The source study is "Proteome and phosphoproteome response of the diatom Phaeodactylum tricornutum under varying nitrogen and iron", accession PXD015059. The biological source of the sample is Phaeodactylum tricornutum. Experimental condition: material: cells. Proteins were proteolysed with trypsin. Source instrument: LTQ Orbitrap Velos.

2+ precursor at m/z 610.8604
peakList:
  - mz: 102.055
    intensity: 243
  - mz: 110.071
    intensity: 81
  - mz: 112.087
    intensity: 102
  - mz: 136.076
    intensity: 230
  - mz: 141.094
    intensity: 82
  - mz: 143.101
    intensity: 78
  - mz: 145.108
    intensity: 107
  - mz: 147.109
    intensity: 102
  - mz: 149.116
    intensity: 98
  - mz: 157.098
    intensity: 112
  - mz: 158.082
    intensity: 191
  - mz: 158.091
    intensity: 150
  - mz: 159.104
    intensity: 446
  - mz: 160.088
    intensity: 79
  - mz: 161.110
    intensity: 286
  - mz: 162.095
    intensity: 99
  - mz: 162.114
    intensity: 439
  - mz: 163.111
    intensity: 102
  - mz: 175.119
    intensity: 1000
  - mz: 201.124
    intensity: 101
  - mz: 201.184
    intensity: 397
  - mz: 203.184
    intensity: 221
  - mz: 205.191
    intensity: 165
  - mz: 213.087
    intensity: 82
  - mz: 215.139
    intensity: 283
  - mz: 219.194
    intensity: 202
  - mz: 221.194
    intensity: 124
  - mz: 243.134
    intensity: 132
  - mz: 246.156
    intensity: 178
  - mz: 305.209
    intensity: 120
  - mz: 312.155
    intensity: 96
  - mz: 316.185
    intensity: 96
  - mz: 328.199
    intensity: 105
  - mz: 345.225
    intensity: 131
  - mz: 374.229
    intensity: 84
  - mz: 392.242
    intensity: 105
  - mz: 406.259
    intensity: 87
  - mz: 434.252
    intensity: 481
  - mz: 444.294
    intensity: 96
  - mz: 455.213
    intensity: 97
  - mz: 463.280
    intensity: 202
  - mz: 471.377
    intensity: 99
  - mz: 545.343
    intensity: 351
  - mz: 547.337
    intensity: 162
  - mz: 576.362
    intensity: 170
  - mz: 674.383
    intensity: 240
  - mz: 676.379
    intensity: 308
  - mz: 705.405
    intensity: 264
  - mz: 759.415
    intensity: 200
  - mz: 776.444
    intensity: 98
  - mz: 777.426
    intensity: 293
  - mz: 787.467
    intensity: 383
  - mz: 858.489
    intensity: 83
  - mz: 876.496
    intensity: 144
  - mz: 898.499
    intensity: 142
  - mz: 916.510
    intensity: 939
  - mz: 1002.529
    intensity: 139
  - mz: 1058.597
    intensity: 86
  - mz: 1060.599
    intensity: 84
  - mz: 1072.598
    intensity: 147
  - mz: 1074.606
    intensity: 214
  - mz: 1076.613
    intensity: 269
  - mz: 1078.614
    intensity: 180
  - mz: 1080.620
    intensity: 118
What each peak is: 175.119 is y1 +R, 246.156 is y2 +A, 345.225 is y3 +V, 444.294 is y4 +V, 545.343 is y5 +T, 674.383 is y6 +E, 787.467 is y7 +L, 434.252 is b1 +(itraq8)-E, 547.337 is b2 +L, 676.379 is b3 +E, 777.426 is b4 +T, 876.496 is b5 +V, 158.091 is y1-NH3, 328.199 is y3-NH3, 759.415 is b4-H2O, 858.489 is b5-H2O, 406.259 is a1, 102.055 is imm E, 112.087 is imm R-NH3
Putative peptide: (itraq8)-ELETVVAR (95%)
Monoisotopic mass: 1219.7079 Da
Explained intensity: 37%
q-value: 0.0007
From protein: Clp R domain-containing protein (PHATR_25856, B5Y5I5)
Protein's organism: Phaeodactylum tricornutum
Measured neutral mass: 1219.706 Da